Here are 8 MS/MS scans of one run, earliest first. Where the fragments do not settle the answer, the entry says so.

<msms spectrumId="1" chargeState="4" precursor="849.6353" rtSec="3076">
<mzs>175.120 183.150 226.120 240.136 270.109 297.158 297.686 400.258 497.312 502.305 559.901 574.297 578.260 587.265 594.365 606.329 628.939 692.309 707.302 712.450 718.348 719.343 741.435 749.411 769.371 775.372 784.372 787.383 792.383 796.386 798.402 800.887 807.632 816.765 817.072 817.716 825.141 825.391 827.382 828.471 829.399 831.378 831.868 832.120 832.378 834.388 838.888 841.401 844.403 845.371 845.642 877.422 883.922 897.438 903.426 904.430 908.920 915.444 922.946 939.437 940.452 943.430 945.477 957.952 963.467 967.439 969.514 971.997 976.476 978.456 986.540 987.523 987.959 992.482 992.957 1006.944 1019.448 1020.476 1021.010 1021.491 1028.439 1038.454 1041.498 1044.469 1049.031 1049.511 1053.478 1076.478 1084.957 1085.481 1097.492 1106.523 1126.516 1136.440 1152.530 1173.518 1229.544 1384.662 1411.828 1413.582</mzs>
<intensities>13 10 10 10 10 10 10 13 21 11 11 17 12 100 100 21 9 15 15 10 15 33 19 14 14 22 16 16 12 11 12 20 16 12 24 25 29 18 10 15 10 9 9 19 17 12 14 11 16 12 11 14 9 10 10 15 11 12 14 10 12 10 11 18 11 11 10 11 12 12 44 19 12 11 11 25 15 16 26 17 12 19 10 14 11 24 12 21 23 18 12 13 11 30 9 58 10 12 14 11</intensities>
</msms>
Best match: RTSLDSGHS[Phospho]DPPT[Phospho]PPPPLPLPGDEGGSPASGSR (prob. 30%); RTSLDS[Phospho]GHSDPPT[Phospho]PPPPLPLPGDEGGSPASGSR (prob. 30%); RTS[Phospho]LDSGHSDPPT[Phospho]PPPPLPLPGDEGGSPASGSR (prob. 20%); RT[Phospho]SLDSGHSDPPT[Phospho]PPPPLPLPGDEGGSPASGSR (prob. 10%)
The site of the modification is ambiguous.
Precursor neutral mass: 3394.512 Da
Peaks accounted for, assuming the first: [(175.12, "y1"), (270.11, "int. PGD"), (502.31, "int. PPPPL"), (574.30, "y6"), (578.26, "y13-H2O++"), (587.27, "y13++"), (707.30, "b13-H3PO4++"), (718.35, "y8"), (775.37, "y9"), (825.14, "p-H3PO4++++"), (825.39, "p-H3PO4++++ 13C"), (831.38, "b23+++"), (845.37, "p-NH3++++"), (904.43, "y10"), (957.95, "b18-H3PO4++"), (1006.94, "b18++"), (1019.45, "y11"), (1038.45, "b10-H3PO4"), (1076.48, "y12"), (1136.44, "b10"), (1173.52, "y13"), (1413.58, "b13-H3PO4")]
Likely interfering peptide: ASVGAMGGGVGASSSGGGPSGSGGGGS[Phospho]GGPGAGTSFPPPGVK (4+), giving y4 400.26, y5 497.31, y6 594.37, y7 741.44, b10 787.38, y8 828.47, b11 844.40, b12 915.44, y10 986.54

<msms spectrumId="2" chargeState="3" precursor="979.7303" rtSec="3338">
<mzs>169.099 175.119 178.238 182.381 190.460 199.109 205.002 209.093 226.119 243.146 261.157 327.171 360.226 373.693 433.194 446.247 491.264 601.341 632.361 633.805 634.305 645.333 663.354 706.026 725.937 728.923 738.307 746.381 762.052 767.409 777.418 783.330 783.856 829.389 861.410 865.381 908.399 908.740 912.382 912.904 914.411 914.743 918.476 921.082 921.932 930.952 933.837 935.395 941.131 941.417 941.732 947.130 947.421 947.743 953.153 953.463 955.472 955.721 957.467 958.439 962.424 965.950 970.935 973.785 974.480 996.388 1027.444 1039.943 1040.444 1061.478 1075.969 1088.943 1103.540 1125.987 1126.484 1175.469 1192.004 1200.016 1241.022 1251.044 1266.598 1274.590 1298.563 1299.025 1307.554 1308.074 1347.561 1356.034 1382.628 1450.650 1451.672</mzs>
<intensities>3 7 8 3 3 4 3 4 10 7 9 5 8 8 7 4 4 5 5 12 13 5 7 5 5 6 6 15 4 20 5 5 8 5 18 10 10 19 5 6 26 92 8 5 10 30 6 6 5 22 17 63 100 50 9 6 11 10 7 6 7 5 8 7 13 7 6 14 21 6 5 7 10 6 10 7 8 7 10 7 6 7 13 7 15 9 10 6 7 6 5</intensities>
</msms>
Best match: KNTFTAWS[Phospho]EEDS[Phospho]DYEIDDRDVNK (prob. 95%); KNTFT[Phospho]AWSEEDS[Phospho]DYEIDDRDVNK (prob. 5%)
The site of the modification is ambiguous.
Modifications: phosphorylation on S8 and phosphorylation on S12
Molecular formula: C118H175N31O53P2
Precursor neutral mass: 2936.169 Da
Peaks accounted for, assuming the first: [(226.12, "b2-NH3"), (243.15, "b2"), (261.16, "y2"), (327.17, "b3-NH3"), (360.23, "y3"), (373.69, "y6++"), (491.26, "b4"), (633.81, "y10++"), (634.31, "y10++ 13C"), (645.33, "b6-H2O"), (663.35, "b6"), (746.38, "y6"), (861.41, "y7"), (912.38, "y15-H3PO4++"), (957.47, "y8-NH3"), (1103.54, "y9"), (1266.60, "y10"), (1299.03, "y21-H3PO4++"), (1356.03, "y22-H3PO4++"), (1450.65, "y12-H3PO4")]

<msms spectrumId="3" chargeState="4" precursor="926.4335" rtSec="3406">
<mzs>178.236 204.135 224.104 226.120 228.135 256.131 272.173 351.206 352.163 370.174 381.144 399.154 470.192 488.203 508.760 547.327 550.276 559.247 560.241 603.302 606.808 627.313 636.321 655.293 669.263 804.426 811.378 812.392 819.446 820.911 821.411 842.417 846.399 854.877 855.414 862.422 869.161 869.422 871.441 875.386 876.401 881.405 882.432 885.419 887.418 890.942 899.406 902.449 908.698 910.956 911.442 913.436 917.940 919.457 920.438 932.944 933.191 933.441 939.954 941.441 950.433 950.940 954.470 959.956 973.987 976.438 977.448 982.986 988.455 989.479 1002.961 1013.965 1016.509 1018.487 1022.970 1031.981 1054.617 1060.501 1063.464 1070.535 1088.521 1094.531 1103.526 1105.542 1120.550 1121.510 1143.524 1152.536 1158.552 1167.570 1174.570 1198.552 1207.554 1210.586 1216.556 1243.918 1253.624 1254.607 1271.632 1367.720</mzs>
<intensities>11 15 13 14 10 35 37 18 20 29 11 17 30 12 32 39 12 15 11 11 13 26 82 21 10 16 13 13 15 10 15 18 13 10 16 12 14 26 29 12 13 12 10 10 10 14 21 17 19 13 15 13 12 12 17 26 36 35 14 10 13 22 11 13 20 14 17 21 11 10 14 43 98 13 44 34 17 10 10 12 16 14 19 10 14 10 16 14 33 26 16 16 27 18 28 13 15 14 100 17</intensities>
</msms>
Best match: EGS[Phospho]PLKEESLAREDSPLGSPGSQPGTPDEQPVFGK (prob. 50%); EGSPLKEESLAREDS[Phospho]PLGSPGSQPGTPDEQPVFGK (prob. 25%); EGSPLKEES[Phospho]LAREDSPLGSPGSQPGTPDEQPVFGK (prob. 15%)
The site of the modification is ambiguous.
Precursor neutral mass: 3701.705 Da
Peaks accounted for, assuming the first: [(204.14, "y2"), (226.12, "int. QP"), (256.13, "int. PGT"), (351.21, "y3"), (370.17, "int. PGSQ"), (470.19, "int. PDEQ"), (508.76, "y9++"), (547.33, "y5"), (550.28, "y10-H2O++"), (627.31, "y12-H2O++"), (636.32, "y12++"), (804.43, "y7"), (811.38, "b23+++"), (812.39, "y16-NH3++"), (820.91, "y16++"), (821.41, "y16++ 13C"), (854.88, "b15++"), (855.41, "y17-H2O++"), (910.96, "b17-H3PO4++"), (919.46, "y8"), (950.94, "b17-H2O++"), (959.96, "b17++"), (982.99, "b19-H3PO4++"), (988.46, "b18++"), (989.48, "y20-NH3++"), (1016.51, "y9"), (1022.97, "b19-H2O++"), (1031.98, "b19++"), (1103.53, "b22-H3PO4++"), (1143.52, "b22-H2O++"), (1152.54, "b22++"), (1167.57, "b23-H3PO4++"), (1174.57, "y11"), (1207.55, "b23-H2O++"), (1216.56, "b23++"), (1253.62, "y12-H2O"), (1254.61, "y12-NH3"), (1271.63, "y12")]

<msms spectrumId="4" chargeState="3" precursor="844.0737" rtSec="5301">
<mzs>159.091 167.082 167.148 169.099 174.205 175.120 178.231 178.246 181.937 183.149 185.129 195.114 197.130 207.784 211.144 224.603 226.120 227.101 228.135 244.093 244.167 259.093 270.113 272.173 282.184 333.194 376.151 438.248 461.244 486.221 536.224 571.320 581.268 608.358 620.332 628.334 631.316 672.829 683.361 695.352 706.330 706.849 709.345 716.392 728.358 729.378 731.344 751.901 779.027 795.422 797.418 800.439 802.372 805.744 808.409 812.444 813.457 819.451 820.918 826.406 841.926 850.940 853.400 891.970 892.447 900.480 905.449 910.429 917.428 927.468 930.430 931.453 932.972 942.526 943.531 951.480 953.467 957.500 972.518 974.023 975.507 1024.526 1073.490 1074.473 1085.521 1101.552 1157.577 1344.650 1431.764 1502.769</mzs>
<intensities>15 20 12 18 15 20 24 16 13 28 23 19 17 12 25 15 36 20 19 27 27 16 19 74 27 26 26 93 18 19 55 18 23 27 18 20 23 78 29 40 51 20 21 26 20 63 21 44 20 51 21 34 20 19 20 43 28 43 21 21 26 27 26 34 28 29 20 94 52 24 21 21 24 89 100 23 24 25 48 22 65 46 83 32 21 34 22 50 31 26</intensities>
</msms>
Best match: TREPFVLEENEIYGFGLPS[Phospho]PR (prob. 99%)
Modifications: phosphorylation on S19
Molecular formula: C112H169N28O37P
Precursor neutral mass: 2529.199 Da
Peaks accounted for: [(175.12, "y1"), (272.17, "y2"), (438.25, "y4-H3PO4"), (486.22, "int. LEEN"), (536.22, "y4"), (608.36, "y6-H3PO4"), (631.32, "b5"), (672.83, "b11++"), (706.33, "y6"), (729.38, "b12++"), (812.44, "y8-H3PO4"), (853.40, "y7"), (910.43, "y8"), (972.52, "b8"), (975.51, "y9-H3PO4"), (1073.49, "y9"), (1101.55, "b9"), (1344.65, "b11")]

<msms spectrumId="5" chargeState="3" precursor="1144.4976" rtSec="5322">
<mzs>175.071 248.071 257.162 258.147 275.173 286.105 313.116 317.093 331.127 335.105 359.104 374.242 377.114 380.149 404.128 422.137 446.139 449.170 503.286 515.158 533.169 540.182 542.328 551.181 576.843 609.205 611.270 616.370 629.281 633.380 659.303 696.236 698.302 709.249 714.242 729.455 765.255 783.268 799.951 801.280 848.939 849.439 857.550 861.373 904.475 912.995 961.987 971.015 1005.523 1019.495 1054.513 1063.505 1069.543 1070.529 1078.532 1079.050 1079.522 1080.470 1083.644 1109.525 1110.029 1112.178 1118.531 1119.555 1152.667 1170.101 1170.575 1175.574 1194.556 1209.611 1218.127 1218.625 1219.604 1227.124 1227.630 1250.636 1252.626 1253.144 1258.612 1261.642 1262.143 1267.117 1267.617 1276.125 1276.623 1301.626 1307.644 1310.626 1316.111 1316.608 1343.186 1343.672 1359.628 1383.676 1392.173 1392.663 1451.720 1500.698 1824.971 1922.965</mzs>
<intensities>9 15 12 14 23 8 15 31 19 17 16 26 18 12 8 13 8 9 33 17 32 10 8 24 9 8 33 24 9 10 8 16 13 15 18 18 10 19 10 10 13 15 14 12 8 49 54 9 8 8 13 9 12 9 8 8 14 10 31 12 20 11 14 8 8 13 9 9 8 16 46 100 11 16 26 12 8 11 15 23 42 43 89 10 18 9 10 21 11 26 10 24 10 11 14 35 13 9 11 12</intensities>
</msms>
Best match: SSC[Carbamidomethyl]SEYSPSIES[Phospho]DPEGFEIS[Phospho]PEKIIEVQK (prob. 98%)
Modifications: carbamidomethylation on C3, phosphorylation on S12 and phosphorylation on S20
Molecular formula: C141H221N33O60P2S
Precursor neutral mass: 3430.471 Da
Peaks accounted for: [(175.07, "b2"), (257.16, "y2-H2O"), (258.15, "y2-NH3"), (275.17, "y2"), (317.09, "b3-H2O"), (335.11, "b3"), (359.10, "int. C[Carbamidomethyl]SE-H2O"), (374.24, "y3"), (377.11, "int. C[Carbamidomethyl]SE"), (380.15, "int. SEY"), (404.13, "b4-H2O"), (422.14, "b4"), (503.29, "y4"), (533.17, "b5-H2O"), (540.18, "int. C[Carbamidomethyl]SEY"), (542.33, "y9++"), (551.18, "b5"), (576.84, "y10-H3PO4++"), (616.37, "y5"), (633.38, "y11-H3PO4++"), (696.24, "b6-H2O"), (709.25, "int. PSIES[Phospho]D"), (714.24, "b6"), (729.46, "y6"), (783.27, "b7-H2O"), (799.95, "y14-H3PO4++"), (801.28, "b7"), (848.94, "y14++"), (849.44, "y14++ 13C"), (857.55, "y7"), (913.00, "y16-H3PO4++"), (961.99, "y16++"), (1019.50, "y17++"), (1083.64, "y9"), (1118.53, "y19-H3PO4++"), (1152.67, "y10-H3PO4"), (1250.64, "y10"), (1267.12, "y22-H3PO4++"), (1267.62, "y22-H3PO4++ 13C"), (1310.63, "y23-H3PO4++"), (1316.11, "y22++"), (1316.61, "y22++ 13C"), (1359.63, "y23++"), (1392.17, "y24-H3PO4++"), (1392.66, "y24-H3PO4++ 13C"), (1824.97, "y16-H3PO4"), (1922.97, "y16")]

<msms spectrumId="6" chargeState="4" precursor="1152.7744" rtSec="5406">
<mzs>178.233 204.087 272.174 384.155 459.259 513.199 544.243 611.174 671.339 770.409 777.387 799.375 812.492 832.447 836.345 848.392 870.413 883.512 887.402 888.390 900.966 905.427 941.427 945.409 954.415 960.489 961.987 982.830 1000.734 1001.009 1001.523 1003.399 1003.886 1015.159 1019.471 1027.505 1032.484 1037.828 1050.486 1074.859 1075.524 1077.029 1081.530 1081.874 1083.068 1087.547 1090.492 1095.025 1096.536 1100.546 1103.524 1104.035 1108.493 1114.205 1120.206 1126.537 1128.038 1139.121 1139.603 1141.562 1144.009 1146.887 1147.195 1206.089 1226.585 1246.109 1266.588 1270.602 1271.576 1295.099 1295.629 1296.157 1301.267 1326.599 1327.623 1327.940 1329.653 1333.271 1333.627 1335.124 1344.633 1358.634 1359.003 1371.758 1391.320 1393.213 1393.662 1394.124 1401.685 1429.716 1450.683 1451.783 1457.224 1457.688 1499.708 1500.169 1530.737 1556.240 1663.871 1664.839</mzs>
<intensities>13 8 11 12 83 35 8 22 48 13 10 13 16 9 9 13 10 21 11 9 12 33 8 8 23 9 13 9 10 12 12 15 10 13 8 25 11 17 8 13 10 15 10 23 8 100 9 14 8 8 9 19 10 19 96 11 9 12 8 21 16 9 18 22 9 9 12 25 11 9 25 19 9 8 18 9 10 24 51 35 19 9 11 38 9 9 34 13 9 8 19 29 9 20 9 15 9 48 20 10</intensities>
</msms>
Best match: ADS[Phospho]QEPSPFDSQQPTMLEEEEVMIAHAHPQEVYNEYVPR (prob. 80%); ADSQEPS[Phospho]PFDSQQPTMLEEEEVMIAHAHPQEVYNEYVPR (prob. 5%)
The site of the modification is ambiguous.
Precursor neutral mass: 4607.068 Da
Peaks accounted for, assuming the first: [(272.17, "y2"), (384.16, "b4-H3PO4"), (513.20, "b5-H3PO4"), (544.24, "int. PSPFD"), (611.17, "b5"), (777.39, "y6"), (961.99, "y16++"), (1027.51, "y17++"), (1037.83, "y26+++"), (1077.03, "y18++"), (1141.56, "y19++"), (1206.09, "y20++"), (1270.60, "y21++"), (1326.60, "y22-NH3++"), (1333.27, "y34+++"), (1335.12, "y22++"), (1393.66, "y11"), (1530.74, "y12"), (1556.24, "y26++")]

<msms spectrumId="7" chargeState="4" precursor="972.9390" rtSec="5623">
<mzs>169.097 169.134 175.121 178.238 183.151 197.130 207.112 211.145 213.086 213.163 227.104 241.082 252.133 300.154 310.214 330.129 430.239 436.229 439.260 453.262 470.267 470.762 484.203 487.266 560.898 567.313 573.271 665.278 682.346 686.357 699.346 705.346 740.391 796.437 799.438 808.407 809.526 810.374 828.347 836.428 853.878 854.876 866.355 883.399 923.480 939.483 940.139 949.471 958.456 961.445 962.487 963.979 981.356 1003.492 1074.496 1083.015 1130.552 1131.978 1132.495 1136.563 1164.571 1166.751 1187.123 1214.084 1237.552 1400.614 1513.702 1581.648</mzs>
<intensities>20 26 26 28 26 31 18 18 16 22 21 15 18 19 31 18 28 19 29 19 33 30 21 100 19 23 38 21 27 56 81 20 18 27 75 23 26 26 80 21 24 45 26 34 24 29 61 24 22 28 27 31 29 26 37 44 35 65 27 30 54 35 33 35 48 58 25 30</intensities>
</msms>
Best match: ESGLDYYPPSQYLLPVLEQDGAENTQDS[Phospho]PDGPASR (prob. 90%)
Modifications: phosphorylation on S28
Molecular formula: C165H247N42O65P
Precursor neutral mass: 3887.727 Da
Peaks accounted for: [(175.12, "y1"), (207.11, "y4-NH3++"), (310.21, "int. LPV"), (430.24, "y4"), (439.26, "int. PVLE"), (470.27, "int. VLEQ"), (484.20, "b5-H2O"), (487.27, "y5"), (567.31, "int. PVLEQ"), (573.27, "int. PPSQY"), (665.28, "b6"), (682.35, "int. PVLEQD"), (686.36, "int. PPSQYL"), (699.35, "y7"), (828.35, "b7"), (866.36, "y8"), (883.40, "y9-H3PO4"), (981.36, "y9"), (1083.02, "y21-H3PO4++"), (1131.98, "y21++"), (1237.55, "b11"), (1400.61, "b12"), (1513.70, "b13"), (1581.65, "y15")]

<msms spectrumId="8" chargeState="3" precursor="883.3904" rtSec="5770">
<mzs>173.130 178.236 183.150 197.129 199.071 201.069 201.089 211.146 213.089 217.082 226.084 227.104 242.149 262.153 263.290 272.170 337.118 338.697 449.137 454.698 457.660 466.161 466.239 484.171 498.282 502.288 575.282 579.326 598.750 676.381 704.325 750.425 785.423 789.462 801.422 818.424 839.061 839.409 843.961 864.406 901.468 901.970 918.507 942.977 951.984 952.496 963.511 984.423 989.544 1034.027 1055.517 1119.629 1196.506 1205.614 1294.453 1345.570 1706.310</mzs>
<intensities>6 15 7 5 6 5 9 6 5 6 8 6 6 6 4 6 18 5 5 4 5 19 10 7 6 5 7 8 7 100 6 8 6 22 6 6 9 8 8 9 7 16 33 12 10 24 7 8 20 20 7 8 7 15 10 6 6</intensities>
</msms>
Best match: LSYAS[Phospho]AES[Phospho]LETMSEAELPLGFSR (prob. 45%); LS[Phospho]YASAES[Phospho]LETMSEAELPLGFSR (prob. 35%); LSYAS[Phospho]AESLET[Phospho]MSEAELPLGFSR (prob. 5%)
The site of the modification is ambiguous.
Precursor neutral mass: 2647.149 Da
Peaks accounted for, assuming the first: [(173.13, "a2"), (183.15, "int. LP-CO"), (199.07, "int. SE-H2O"), (201.09, "int. AE"), (211.15, "int. LP"), (217.08, "int. SE"), (262.15, "y2"), (338.70, "y6++"), (466.24, "y4"), (575.28, "b6-H3PO4"), (579.33, "y5"), (676.38, "y6"), (704.33, "b7-H3PO4"), (789.46, "y7"), (901.47, "y8-NH3"), (918.51, "y8"), (984.42, "b9-H3PO4"), (989.54, "y9"), (1205.61, "y11"), (1294.45, "b11-H2O")]

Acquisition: Material from Mus musculus was analysed. The protease here was trypsin. Instrument used: Orbitrap Fusion Lumos. Fragmentation used: HCD.